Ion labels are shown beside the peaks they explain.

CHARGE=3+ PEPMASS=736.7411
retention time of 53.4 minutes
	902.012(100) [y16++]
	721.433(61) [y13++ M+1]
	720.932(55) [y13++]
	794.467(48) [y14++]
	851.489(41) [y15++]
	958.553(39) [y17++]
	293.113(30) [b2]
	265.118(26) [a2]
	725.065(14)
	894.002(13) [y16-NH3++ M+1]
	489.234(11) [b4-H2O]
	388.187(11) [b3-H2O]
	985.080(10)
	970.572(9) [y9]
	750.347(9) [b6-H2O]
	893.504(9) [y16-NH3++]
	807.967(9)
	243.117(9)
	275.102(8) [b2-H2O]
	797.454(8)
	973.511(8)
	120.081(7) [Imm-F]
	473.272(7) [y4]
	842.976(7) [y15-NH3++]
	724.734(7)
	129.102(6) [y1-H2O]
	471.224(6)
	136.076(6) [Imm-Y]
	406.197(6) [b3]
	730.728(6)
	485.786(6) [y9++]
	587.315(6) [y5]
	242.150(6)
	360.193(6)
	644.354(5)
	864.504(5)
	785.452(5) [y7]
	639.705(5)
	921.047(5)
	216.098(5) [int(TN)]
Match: EYITNFPLFIGKVVNPTQK
Conf.: 99%
Share of listed intensity explained: 83% | Observed mass: 2207.201 Da

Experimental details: Sample conditions: run type: standard. Tandem mass spectra were obtained by HCD. Origin: chemical peptide synthesis.